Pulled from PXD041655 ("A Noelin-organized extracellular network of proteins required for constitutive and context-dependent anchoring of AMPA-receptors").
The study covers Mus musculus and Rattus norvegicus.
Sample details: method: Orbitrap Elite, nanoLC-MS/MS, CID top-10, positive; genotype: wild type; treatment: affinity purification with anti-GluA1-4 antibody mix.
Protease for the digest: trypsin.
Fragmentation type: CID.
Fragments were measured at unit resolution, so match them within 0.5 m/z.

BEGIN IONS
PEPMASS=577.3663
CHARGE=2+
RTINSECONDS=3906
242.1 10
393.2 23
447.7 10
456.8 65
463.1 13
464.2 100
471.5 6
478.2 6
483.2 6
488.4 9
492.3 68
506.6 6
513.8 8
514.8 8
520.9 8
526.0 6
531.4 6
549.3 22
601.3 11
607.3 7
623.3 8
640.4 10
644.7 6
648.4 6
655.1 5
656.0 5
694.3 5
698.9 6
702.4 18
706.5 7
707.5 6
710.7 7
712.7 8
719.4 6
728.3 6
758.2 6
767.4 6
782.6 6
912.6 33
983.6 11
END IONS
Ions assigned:
  488.4 y4
  601.3 y5 +I
  702.4 y6 +T
  912.6 y8 +PL
  456.8 y8++
  983.6 y9 +A
  492.3 y9++
  242.1 b3 +AVA
  767.4 b8
  648.4 b7-H2O
Sequence: AVAPLTITLVR
Probability correct: 99%
Modifications: none
Chemical formula: C53H96N14O14
Monoisotopic mass: 1152.7230 Da
Precursor mass error: -4.3 ppm
Intensity explained: 41%
Bonds covered: 6 of 10
Observed mass: 1152.718 Da
Specificity: one end was not made by the enzyme
Order not fixed by the main ion series: A1-V2, P4-L5, L9-R11